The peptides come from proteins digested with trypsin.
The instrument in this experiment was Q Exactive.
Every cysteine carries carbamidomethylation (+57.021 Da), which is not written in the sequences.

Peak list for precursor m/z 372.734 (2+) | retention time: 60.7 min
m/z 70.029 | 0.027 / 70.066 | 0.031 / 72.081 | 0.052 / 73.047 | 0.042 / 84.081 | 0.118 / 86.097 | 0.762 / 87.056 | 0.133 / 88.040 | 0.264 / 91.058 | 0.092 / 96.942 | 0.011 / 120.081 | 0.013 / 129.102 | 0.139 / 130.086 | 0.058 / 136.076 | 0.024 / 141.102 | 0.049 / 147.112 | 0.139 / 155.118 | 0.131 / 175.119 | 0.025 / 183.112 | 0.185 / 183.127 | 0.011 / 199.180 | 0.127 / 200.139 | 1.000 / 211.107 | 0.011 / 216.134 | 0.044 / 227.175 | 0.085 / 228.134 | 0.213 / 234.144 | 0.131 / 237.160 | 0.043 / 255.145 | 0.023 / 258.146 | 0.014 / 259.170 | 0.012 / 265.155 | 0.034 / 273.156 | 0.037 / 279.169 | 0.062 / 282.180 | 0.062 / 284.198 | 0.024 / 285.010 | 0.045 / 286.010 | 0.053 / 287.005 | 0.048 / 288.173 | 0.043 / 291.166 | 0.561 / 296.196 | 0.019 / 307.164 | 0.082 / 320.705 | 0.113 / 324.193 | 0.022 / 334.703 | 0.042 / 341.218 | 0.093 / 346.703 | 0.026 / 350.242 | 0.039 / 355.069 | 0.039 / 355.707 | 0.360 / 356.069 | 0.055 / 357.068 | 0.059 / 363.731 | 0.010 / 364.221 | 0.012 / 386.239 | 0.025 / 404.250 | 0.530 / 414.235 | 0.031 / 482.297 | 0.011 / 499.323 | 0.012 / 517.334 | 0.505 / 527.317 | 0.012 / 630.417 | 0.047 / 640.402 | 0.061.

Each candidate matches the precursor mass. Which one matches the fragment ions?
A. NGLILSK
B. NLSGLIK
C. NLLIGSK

C, NLLIGSK. Matched b and y fragment ions: 3 for A, 5 for B and 9 for C.

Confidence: 0.99
Peak annotations: {"147.112": "y1", "234.144": "y2", "291.166": "y3", "404.250": "y4", "517.334": "y5", "259.170": "y5^2", "630.417": "y6", "228.134": "b2", "341.218": "b3", "129.102": "y1-18", "130.086": "y1-17", "216.134": "y2-18", "273.156": "y3-18", "386.239": "y4-18", "499.323": "y5-18", "211.107": "b2-17", "324.193": "b3-17", "87.056": "a1", "200.139": "a2", "363.731": "precursor-18^2", "364.221": "precursor-17^2", "199.180": "int(LL-28)", "227.175": "int(LL)", "258.146": "int(IGS)", "284.198": "int(LIG)", "84.081": "Imm-K-17", "86.097": "Imm-L/I"}